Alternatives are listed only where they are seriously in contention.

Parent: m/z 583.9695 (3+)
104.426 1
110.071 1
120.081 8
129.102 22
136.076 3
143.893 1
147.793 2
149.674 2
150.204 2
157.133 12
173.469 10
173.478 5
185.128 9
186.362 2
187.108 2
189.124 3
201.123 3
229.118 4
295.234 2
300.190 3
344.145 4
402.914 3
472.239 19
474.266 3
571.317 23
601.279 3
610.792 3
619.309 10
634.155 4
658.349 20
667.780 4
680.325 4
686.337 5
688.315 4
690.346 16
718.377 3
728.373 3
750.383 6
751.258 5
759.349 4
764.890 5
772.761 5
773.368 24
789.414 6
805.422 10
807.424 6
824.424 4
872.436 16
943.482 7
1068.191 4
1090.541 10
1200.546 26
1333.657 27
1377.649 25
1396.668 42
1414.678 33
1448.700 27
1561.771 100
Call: IATDKEDVAFKDLDVA
Probability: 99%
Modified residues: none
Molecular formula: C77H124N18O28
Calculated mass: 1748.8832 Da
Share of listed intensity explained: 42%
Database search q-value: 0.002
From protein: Malate dehydrogenase, cytoplasmic (MDH1, P40925)
Taxon: Homo sapiens
Observed mass: 1748.887 Da
Assigned peaks: 120.081 = Imm-F, 157.133 = a2, 185.128 = b2, 189.124 = y2, 201.123 = internal-DL-CO, 229.118 = internal-DL, 344.145 = internal-EDV, 472.239 = b9++, 773.368 = b7, 789.414 = y7-H2O, 807.424 = y7, 872.436 = b8, 943.482 = b9, 1090.541 = b10, 1333.657 = b12, 1561.771 = b14

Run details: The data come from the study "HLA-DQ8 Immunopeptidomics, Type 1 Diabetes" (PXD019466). Biological source: Homo sapiens. Sample details: material: B lymphoblastoid cells (EBV-transformed), HLA-DQ8 immunopurified peptides; extract: anti-HLA-DQ immunoaffinity, acid elution. Peptides analyzed as is, no protease digest. Spectrometer: Orbitrap Fusion.